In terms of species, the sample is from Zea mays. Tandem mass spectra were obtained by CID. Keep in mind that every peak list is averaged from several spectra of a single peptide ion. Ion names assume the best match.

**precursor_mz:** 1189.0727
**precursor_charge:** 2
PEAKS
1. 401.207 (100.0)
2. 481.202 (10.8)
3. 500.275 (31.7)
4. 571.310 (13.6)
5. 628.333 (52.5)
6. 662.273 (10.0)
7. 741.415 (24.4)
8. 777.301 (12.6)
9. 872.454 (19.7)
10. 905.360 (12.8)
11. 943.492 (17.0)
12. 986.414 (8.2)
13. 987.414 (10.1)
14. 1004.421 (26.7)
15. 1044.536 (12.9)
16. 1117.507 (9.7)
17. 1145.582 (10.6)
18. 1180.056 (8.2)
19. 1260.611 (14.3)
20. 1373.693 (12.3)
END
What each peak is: y3 at 401.207 | b4-H2O at 481.202 | y4 at 500.275 | y5 at 571.310 | y6 at 628.333 | b5 at 662.273 | y7 at 741.415 | b6 at 777.301 | y8 at 872.454 | b7 at 905.360 | y9 at 943.492 | b8-H2O at 986.414 | b8-H2O 13C at 987.414 | b8 at 1004.421 | y10 at 1044.536 | b9 at 1117.507 | y11 at 1145.582 | precursor-H2O++ at 1180.056 | y12 at 1260.611 | y13 at 1373.693
Possible identities:
  TFSYYDQVLDTTAMLGAVPER, very strong
Modified residues: none; Elemental formula: C106H161N25O35S; Calculated monoisotopic mass: 2376.1308 Da; Intensity explained: 100%; Bonds covered: 14 of 20